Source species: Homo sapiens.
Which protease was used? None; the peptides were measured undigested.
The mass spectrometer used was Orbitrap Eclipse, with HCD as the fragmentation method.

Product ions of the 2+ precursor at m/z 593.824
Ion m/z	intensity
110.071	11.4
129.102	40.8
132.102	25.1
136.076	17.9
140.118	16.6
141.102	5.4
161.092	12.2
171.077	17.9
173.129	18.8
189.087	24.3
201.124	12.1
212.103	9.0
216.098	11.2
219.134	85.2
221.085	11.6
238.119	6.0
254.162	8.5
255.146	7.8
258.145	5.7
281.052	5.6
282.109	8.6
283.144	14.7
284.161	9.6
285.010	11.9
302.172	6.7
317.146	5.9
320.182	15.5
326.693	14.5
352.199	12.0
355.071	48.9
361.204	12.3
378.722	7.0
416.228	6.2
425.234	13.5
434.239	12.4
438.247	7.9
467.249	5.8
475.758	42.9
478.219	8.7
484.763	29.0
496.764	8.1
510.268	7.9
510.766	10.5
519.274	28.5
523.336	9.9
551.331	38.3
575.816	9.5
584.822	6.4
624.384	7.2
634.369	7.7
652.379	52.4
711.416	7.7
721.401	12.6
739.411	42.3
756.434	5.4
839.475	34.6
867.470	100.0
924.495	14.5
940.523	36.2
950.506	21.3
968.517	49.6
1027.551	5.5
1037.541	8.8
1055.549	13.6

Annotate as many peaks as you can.
132.102 is y1, 161.092 is int(TS-28), 171.077 is int(TS-18), 189.087 is int(TS), 201.124 is y2-18, 216.098 is int(SQ), 219.134 is y2, 254.162 is b2, 302.172 is y3-18, 317.146 is int(TSQ), 320.182 is y3, 326.693 is b6^2+, 361.204 is b7-18^2+, 425.234 is b8-18^2+, 434.239 is b8^2+, 438.247 is b4, 475.758 is b9-18^2+, 484.763 is b9^2+, 519.274 is b10-18^2+, 523.336 is a5, 551.331 is b5, 584.822 is parent-18^2+, 624.384 is a6, 634.369 is b6-18, 652.379 is b6, 711.416 is a7, 721.401 is b7-18, 739.411 is b7, 839.475 is a8, 867.470 is b8, 940.523 is a9, 950.506 is b9-18, 968.517 is b9, 1027.551 is a10, 1037.541 is b10-18, 1055.549 is b10

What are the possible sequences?
RPPSITSQTSL (confident, 99%)

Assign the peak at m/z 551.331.
m/z 551.331 is due to b5, that is, the first 5 residues (RPPSI), charge 1+.

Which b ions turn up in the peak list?
b2, b4, b5, b6, b7, b8, b9 and b10.

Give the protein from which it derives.
Abl interactor 2 (ABI2, Q9NYB9), residues 373 to 383.